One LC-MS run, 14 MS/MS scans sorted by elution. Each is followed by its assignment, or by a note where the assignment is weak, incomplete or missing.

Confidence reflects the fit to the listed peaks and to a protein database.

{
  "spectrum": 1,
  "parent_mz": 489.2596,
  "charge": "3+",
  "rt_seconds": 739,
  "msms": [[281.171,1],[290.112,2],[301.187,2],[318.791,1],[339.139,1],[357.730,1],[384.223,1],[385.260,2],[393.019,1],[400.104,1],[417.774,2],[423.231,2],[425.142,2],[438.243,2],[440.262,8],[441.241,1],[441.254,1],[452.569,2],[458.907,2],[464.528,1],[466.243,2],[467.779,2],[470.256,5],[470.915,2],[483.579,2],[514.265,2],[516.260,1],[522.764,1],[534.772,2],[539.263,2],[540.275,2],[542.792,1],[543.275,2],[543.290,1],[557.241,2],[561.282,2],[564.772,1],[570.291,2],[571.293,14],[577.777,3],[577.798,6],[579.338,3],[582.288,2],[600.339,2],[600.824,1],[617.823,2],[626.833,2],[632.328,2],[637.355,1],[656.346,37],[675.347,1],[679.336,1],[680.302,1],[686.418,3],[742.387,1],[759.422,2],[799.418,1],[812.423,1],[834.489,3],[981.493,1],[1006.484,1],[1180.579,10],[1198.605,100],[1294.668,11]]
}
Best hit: GPIGGSHTYRPPAR
Chance of being right: 70%
Alternative assignments: GPLGGSHTYRPPAR, 20%
Mass alone cannot separate the I and L versions.
Neutral mass: 1464.757 Da
Peaks accounted for (top candidate): 440.262 = y_4; 759.422 = y_6 +YR; 542.792 = y_9++ +SHT; 571.293 = y_10++ +G; 1198.605 = y_11 +G; 656.346 = y_12++ +I; 423.231 = y_4-NH3; 579.338 = y_5-NH3; 742.387 = y_6-NH3; 1180.579 = y_11-H2O; 1294.668 = y_12-NH3; 483.579 = parent-NH3+++; 339.139 = int(GGSH); 543.290 = y_9++ isotope

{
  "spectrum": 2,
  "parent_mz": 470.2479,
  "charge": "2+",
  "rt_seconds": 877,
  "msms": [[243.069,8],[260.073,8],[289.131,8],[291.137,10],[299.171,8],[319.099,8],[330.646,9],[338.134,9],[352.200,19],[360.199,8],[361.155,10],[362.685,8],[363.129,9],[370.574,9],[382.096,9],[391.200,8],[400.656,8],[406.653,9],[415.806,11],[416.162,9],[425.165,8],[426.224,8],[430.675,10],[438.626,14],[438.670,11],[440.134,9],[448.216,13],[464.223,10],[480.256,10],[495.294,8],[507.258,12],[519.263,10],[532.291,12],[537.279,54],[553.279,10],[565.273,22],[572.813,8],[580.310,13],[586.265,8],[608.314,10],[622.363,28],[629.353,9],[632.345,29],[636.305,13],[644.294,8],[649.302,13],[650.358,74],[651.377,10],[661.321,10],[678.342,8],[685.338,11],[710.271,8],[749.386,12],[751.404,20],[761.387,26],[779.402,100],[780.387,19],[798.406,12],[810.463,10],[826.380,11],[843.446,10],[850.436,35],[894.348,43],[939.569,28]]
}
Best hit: TLHQGIEAA
Chance of being right: 98%
Chemical formula: C40H66N12O14 | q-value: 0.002 | Neutral mass: 938.481 Da
Peaks accounted for: 352.200 = b_3 +TLH; 480.256 = b_4 +Q; 537.279 = b_5 +G; 650.358 = b_6 +I; 779.402 = b_7 +E; 850.436 = b_8 +A; 519.263 = b_5-H2O; 632.345 = b_6-H2O; 761.387 = b_7-H2O; 622.363 = a_6; 751.404 = a_7; 299.171 = int(QGI)

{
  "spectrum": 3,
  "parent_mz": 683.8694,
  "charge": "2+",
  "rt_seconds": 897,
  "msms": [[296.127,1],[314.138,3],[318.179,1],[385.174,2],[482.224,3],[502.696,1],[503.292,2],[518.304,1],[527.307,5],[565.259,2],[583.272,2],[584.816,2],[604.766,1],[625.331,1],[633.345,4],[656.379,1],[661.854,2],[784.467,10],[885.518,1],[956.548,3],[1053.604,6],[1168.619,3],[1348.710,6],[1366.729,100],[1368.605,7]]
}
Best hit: TPDPATPALK(cam)GNK
Chance of being right: 70%
Neutral mass: 1365.724 Da
Peaks accounted for: 318.179 = y_3 +GNK; 503.292 = y_4 +K(cam); 784.467 = y_7 +PAL; 885.518 = y_8 +T; 956.548 = y_9 +A; 1053.604 = y_10 +P; 527.307 = y_10++; 1168.619 = y_11 +D; 584.816 = y_11++; 633.345 = y_12++ +P; 314.138 = b_3 +TPD; 482.224 = b_5 +PA; 583.272 = b_6 +T; 518.304 = y_10-H2O++; 296.127 = b_3-H2O; 565.259 = b_6-H2O; 1366.729 = parent; 385.174 = int(DPAT)

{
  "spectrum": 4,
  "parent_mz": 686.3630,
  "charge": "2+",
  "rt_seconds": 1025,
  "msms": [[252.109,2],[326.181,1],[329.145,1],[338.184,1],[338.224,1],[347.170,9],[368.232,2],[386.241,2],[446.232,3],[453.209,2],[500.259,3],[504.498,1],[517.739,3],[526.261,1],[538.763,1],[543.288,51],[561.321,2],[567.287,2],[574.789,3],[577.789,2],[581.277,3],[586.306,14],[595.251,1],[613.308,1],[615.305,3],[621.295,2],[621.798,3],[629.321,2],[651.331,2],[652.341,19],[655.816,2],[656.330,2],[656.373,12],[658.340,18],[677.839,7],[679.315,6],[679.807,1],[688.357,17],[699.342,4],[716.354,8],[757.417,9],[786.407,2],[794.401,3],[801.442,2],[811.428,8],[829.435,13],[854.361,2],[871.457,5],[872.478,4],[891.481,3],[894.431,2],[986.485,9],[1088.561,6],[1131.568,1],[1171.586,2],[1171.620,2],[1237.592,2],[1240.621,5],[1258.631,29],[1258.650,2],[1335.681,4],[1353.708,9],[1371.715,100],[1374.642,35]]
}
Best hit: ISK(cam)DNTLPVGDR
Chance of being right: 90%
Chemical formula: C57H98N18O21 | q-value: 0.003 | Neutral mass: 1370.711 Da
Peaks accounted for: 347.170 = y_3 +GDR; 446.232 = y_4 +V; 543.288 = y_5 +P; 656.373 = y_6 +L; 757.417 = y_7 +T; 871.457 = y_8 +N; 986.485 = y_9 +D; 1171.620 = y_10 +K(cam); 586.306 = y_10++; 1258.631 = y_11 +S; 386.241 = b_3 +ISK(cam); 615.305 = b_5 +DN; 716.354 = b_6 +T; 829.435 = b_7 +L; 526.261 = y_5-NH3; 577.789 = y_10-NH3++; 1240.621 = y_11-H2O; 368.232 = b_3-H2O; 699.342 = b_6-NH3; 811.428 = b_7-H2O; 688.357 = a_6; 801.442 = a_7; 677.839 = parent-NH3++; 1371.715 = parent

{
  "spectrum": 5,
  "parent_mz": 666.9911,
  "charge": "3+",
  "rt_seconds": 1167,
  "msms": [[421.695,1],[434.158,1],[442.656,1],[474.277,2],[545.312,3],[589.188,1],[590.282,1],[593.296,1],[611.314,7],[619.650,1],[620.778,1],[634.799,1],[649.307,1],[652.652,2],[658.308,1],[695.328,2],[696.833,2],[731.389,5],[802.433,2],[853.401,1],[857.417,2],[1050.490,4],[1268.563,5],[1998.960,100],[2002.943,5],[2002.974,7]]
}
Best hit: ERPIDPGSSEEAWAK(cam)NR
Chance of being right: 40%
Neutral mass: 1997.951 Da
Peaks accounted for: 474.277 = y_3 +K(cam)NR; 545.312 = y_4 +A; 731.389 = y_5 +W; 802.433 = y_6 +A; 857.417 = y_15++; 611.314 = b_5; 1268.563 = b_12; 634.799 = b_12++; 593.296 = b_5-H2O; 1050.490 = b_10-H2O; 1998.960 = parent

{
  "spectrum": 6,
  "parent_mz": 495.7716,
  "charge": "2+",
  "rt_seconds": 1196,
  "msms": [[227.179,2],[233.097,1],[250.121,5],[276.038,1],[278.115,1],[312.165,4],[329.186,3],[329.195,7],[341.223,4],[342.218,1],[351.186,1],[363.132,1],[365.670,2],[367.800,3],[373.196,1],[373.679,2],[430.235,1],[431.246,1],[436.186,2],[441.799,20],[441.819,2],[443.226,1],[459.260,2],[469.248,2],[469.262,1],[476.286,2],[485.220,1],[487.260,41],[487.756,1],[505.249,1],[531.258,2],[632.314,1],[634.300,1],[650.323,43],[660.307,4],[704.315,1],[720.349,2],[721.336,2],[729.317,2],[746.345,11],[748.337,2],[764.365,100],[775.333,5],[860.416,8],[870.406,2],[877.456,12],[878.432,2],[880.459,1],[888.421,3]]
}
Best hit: ILNYGTPGR
Chance of being right: 99%
Chemical formula: C44H71N13O13 | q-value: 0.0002 | Neutral mass: 989.529 Da
Peaks accounted for: 329.195 = y_3 +PGR; 430.235 = y_4 +T; 487.260 = y_5 +G; 650.323 = y_6 +Y; 764.365 = y_7 +N; 877.456 = y_8 +L; 227.179 = b_2 +IL; 341.223 = b_3 +N; 312.165 = y_3-NH3; 469.248 = y_5-H2O; 632.314 = y_6-H2O; 746.345 = y_7-H2O; 373.679 = y_7-H2O++; 860.416 = y_8-NH3; 250.121 = int(NY-CO); 278.115 = int(NY); 436.186 = int(NYGT)

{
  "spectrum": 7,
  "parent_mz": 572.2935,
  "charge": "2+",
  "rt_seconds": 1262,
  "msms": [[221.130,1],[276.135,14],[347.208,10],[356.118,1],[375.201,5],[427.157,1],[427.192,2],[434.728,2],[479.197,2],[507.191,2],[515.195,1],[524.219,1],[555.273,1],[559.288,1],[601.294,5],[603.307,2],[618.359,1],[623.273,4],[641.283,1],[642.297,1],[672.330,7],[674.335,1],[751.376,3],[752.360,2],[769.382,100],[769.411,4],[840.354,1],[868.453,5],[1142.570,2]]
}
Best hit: AGFVPASD(-h2o)GNVK
Chance of being right: 20%
Alternative assignments: AGFVPAS(-h2o)DGNVK, 15%
The site of the modification is ambiguous.
Neutral mass: 1142.572 Da
Peaks accounted for (top candidate): 601.294 = y_6; 672.330 = y_7 +A; 769.382 = y_8 +P; 868.453 = y_9 +V; 434.728 = y_9++; 276.135 = b_3 +AGF; 375.201 = b_4 +V; 751.376 = y_8-H2O; 752.360 = y_8-NH3; 347.208 = a_4; 356.118 = int(SD(-h2o)GN)

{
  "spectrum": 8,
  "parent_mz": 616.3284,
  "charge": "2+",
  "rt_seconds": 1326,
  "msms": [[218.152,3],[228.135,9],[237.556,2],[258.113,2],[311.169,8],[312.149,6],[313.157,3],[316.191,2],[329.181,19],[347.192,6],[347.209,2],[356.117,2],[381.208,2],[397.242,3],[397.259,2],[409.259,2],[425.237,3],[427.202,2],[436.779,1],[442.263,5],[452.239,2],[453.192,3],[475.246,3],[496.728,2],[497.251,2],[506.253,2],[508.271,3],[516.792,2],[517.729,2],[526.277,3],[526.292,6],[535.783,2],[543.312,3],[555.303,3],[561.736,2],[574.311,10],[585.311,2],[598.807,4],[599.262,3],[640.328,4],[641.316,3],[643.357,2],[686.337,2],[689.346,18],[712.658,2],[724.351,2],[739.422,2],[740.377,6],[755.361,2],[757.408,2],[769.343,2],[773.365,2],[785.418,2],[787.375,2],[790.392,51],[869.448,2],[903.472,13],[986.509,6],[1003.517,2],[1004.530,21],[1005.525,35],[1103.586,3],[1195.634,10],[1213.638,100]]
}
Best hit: QVTLTDVQQ(deam)AK
Chance of being right: 95%
Chemical formula: C52H90N14O20 | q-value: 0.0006 | Neutral mass: 1230.642 Da
Peaks accounted for: 218.152 = y_2 +AK; 347.192 = y_3 +Q(deam); 475.246 = y_4 +Q; 574.311 = y_5 +V; 689.346 = y_6 +D; 790.392 = y_7 +T; 903.472 = y_8 +L; 452.239 = y_8++; 1004.530 = y_9 +T; 1103.586 = y_10 +V; 228.135 = b_2 +QV; 329.181 = b_3 +T; 442.263 = b_4 +L; 543.312 = b_5 +T; 757.408 = b_7 +DV; 773.365 = y_7-NH3; 986.509 = y_9-H2O; 311.169 = b_3-H2O; 312.149 = b_3-NH3; 425.237 = b_4-NH3; 526.292 = b_5-NH3; 640.328 = b_6-H2O; 641.316 = b_6-NH3; 740.377 = b_7-NH3

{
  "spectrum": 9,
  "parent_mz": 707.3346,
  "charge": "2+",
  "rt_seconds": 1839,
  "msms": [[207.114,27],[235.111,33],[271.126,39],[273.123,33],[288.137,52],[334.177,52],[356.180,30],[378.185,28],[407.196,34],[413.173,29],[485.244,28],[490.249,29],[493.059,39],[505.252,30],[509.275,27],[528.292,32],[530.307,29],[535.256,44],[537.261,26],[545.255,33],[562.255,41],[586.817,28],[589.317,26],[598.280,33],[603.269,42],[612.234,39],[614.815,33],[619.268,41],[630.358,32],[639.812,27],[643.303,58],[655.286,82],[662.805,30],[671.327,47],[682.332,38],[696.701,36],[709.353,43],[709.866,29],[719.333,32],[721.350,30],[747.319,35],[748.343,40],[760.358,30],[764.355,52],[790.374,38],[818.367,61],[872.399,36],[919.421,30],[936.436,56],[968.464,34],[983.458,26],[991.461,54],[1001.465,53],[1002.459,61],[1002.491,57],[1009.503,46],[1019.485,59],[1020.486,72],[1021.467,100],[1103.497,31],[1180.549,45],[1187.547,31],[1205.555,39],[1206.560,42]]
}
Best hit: AYVSNTGAATTWTA
Chance of being right: 85%
Chemical formula: C62H92N16O22 | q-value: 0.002 | Neutral mass: 1412.655 Da
Peaks accounted for: 721.350 = y_7; 235.111 = b_2 +AY; 334.177 = b_3 +V; 535.256 = b_5 +SN; 764.355 = b_8 +TGA; 936.436 = b_10 +AT; 760.358 = y_8-H2O; 619.268 = b_6-NH3; 747.319 = b_8-NH3; 818.367 = b_9-NH3; 919.421 = b_10-NH3; 1019.485 = b_11-H2O; 1205.555 = b_12-H2O; 1206.560 = b_12-NH3; 207.114 = a_2; 1020.486 = b_11-H2O isotope

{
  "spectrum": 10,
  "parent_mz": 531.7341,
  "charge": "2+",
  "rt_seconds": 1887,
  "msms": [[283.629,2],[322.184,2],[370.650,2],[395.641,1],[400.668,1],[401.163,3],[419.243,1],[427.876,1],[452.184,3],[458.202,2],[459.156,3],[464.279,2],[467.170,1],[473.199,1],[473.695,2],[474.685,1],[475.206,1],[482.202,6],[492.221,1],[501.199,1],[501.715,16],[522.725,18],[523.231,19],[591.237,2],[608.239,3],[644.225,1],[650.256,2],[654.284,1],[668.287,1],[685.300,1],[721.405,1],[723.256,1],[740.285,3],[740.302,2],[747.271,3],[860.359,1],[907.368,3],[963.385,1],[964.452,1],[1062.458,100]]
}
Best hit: VYDDLMLR with a calcium ion in place of two protons (+37.947 Da); the site is not settled
Chance of being right: 55%
Neutral mass: 1061.454 Da
Peaks accounted for: 419.243 = y_3 +MLR; 685.300 = y_5 +D(ca)L; 400.668 = y_6++ +D; 963.385 = y_7 +Y; 482.202 = y_7++; 644.225 = b_5; 473.199 = y_7-H2O++; 522.725 = parent-H2O++; 1062.458 = parent; 523.231 = parent-H2O++ isotope

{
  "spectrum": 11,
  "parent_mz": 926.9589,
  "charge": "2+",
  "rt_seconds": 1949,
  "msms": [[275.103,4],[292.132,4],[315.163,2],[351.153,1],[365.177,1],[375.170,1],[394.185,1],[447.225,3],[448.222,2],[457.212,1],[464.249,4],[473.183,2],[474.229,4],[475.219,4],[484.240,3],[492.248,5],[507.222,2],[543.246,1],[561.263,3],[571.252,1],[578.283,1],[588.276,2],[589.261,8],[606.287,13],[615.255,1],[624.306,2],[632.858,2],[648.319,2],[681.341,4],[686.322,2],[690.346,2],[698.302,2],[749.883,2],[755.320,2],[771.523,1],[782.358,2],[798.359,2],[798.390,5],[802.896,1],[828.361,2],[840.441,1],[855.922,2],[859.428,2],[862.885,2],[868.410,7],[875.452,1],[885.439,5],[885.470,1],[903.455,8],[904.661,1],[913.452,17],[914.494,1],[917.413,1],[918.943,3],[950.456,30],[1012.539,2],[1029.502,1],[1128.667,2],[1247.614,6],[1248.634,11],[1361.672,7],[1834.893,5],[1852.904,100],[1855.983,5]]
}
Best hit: QYTVNPSIPASTFNADK
Chance of being right: 90%
Chemical formula: C82H125N21O28 | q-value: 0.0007 | Neutral mass: 1851.903 Da
Peaks accounted for: 447.225 = y_4; 782.358 = y_7 +STF; 950.456 = y_9 +PA; 1247.614 = y_12 +PSI; 624.306 = y_12++; 1361.672 = y_13 +N; 681.341 = y_13++; 292.132 = b_2 +QY; 492.248 = b_4 +TV; 606.287 = b_5 +N; 903.455 = b_8 +PSI; 315.163 = y_3-H2O; 275.103 = b_2-NH3; 375.170 = b_3-H2O; 474.229 = b_4-H2O; 475.219 = b_4-NH3; 588.276 = b_5-H2O; 589.261 = b_5-NH3; 686.322 = b_6-NH3; 885.439 = b_8-H2O; 365.177 = a_3; 464.249 = a_4; 1852.904 = parent

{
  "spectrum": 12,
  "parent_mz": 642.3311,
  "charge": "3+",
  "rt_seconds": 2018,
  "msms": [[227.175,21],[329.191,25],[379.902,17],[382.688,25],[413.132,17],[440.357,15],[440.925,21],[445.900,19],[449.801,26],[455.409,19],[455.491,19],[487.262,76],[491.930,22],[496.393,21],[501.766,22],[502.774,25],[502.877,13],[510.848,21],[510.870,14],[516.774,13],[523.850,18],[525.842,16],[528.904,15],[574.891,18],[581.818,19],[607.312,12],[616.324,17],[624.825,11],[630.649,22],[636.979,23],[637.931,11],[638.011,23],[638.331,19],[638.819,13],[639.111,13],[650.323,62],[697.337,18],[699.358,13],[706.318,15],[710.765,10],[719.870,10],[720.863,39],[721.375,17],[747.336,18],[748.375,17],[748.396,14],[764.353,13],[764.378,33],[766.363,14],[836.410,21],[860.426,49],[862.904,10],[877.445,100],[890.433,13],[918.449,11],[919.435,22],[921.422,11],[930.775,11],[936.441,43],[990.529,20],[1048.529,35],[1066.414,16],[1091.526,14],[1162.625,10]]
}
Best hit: ALDKDYQTILNYGTPGR
Chance of being right: 90%
Chemical formula: C85H133N23O28 | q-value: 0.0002 | Neutral mass: 1923.971 Da
Peaks accounted for: 329.191 = y_3 +PGR; 487.262 = y_5 +GT; 650.323 = y_6 +Y; 764.378 = y_7 +N; 382.688 = y_7++; 877.445 = y_8 +L; 990.529 = y_9 +I; 1048.529 = b_9; 638.331 = b_11++ +LN; 719.870 = b_12++ +Y; 748.375 = b_13++ +G; 747.336 = y_7-NH3; 860.426 = y_8-NH3

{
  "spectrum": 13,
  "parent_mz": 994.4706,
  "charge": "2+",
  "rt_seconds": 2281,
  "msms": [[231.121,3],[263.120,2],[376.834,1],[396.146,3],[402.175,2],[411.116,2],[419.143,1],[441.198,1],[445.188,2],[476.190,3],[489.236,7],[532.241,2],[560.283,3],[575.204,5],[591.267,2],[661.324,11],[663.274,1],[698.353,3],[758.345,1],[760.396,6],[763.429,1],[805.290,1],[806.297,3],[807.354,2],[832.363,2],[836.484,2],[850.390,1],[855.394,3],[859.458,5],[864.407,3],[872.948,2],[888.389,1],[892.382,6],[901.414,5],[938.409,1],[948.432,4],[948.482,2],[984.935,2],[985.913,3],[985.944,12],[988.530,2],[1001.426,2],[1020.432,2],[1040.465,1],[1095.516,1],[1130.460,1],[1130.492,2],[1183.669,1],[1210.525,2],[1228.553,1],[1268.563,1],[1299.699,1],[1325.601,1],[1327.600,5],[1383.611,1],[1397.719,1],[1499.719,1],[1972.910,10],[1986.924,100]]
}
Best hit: N(deam)EFNSPDPVQVVTAEQGR
Chance of being right: 70%
Alternative assignments: NEFN(deam)SPDPVQVVTAEQGR, 20%
The site of the modification is ambiguous.
Neutral mass: 1986.927 Da
Peaks accounted for (top candidate): 489.236 = y_4; 560.283 = y_5 +A; 661.324 = y_6 +T; 760.396 = y_7 +V; 859.458 = y_8 +V; 698.353 = y_13++; 805.290 = b_7; 1001.426 = b_9 +PV; 1228.553 = b_11 +QV; 1327.600 = b_12 +V; 1499.719 = b_14 +TA; 575.204 = b_5-H2O; 1210.525 = b_11-H2O; 985.944 = parent-NH3++

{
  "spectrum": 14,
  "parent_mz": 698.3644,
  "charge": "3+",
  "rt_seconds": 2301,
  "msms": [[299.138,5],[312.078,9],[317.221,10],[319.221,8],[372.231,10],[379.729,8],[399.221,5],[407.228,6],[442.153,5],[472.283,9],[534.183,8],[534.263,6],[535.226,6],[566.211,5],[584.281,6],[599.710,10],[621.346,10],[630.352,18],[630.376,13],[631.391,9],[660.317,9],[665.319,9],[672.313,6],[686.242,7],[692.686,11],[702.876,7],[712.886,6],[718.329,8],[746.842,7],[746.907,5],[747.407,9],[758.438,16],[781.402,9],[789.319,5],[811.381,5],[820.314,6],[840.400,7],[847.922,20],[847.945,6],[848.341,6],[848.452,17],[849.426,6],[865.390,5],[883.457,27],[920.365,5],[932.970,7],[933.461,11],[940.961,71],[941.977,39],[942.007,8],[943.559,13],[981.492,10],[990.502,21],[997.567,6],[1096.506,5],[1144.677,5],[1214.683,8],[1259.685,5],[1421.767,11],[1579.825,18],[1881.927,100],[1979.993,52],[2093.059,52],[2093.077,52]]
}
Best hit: LVDADSAYDTVK(cam)QAELGLK
Chance of being right: 90%
Chemical formula: C91H149N23O33 | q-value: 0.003 | Neutral mass: 2092.071 Da
Peaks accounted for: 317.221 = y_3 +GLK; 630.376 = y_6 +AEL; 758.438 = y_7 +Q; 379.729 = y_7++; 943.559 = y_8 +K(cam); 472.283 = y_8++; 1421.767 = y_12; 746.907 = y_13++ +A; 1579.825 = y_14 +S; 847.945 = y_15++ +D; 883.457 = y_16++ +A; 940.961 = y_17++ +D; 1979.993 = y_18 +V; 990.502 = y_18++; 399.221 = b_4; 672.313 = b_7 +DSA; 621.346 = y_11-NH3++; 702.876 = y_12-NH3++; 781.402 = y_14-H2O++; 981.492 = y_18-H2O++; 692.686 = parent-NH3+++; 2093.077 = parent

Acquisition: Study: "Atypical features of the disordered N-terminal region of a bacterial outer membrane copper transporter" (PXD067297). This sample is of Caulobacter vibrioides NA1000 origin. Sample conditions: strain: NA1000; medium: PYE. Proteins were proteolysed with trypsin. Spectrometer: timsTOF Pro.